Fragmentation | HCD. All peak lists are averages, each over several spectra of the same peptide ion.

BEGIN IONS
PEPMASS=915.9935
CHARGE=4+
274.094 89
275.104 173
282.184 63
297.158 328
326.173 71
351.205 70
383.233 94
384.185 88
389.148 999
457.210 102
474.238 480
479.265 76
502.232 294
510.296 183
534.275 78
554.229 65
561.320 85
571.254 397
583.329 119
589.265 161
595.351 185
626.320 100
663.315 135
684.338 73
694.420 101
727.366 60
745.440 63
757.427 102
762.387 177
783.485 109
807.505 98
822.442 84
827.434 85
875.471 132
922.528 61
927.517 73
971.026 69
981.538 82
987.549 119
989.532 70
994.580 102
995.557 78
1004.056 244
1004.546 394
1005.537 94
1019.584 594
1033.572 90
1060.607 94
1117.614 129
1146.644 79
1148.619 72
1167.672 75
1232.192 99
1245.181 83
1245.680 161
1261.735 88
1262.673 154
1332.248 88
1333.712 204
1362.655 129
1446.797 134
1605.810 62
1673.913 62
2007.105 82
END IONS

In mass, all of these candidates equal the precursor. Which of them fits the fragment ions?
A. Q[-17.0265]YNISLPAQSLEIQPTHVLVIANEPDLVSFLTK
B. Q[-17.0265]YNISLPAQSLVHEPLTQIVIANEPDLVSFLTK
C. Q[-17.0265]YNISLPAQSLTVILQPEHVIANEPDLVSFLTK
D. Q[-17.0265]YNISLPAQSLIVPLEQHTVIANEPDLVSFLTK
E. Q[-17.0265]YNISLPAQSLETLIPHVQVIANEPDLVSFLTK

Answer: E

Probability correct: 99%
Peak annotations: [(595.35, "y5"), (694.42, "y6"), (807.51, "y7"), (922.53, "y8"), (1019.58, "y9"), (510.30, "y9++"), (1148.62, "y10"), (1262.67, "y11"), (1333.71, "y12"), (1446.80, "y13"), (1673.91, "y15"), (2007.11, "y18"), (1004.06, "y18++"), (1060.61, "y19++"), (1167.67, "y21++"), (1232.19, "y22++"), (1332.25, "y24++"), (275.10, "b2"), (389.15, "b3"), (502.23, "b4"), (589.27, "b5"), (995.56, "y18-NH3++"), (571.25, "b5-H2O"), (684.34, "b6-H2O"), (474.24, "a4"), (282.18, "internal LPA"), (297.16, "internal PAQ"), (326.17, "internal PDL"), (384.19, "internal PAQS"), (561.32, "internal PHVQV"), (626.32, "internal PAQSLE"), (1004.55, "y18++ isotope")]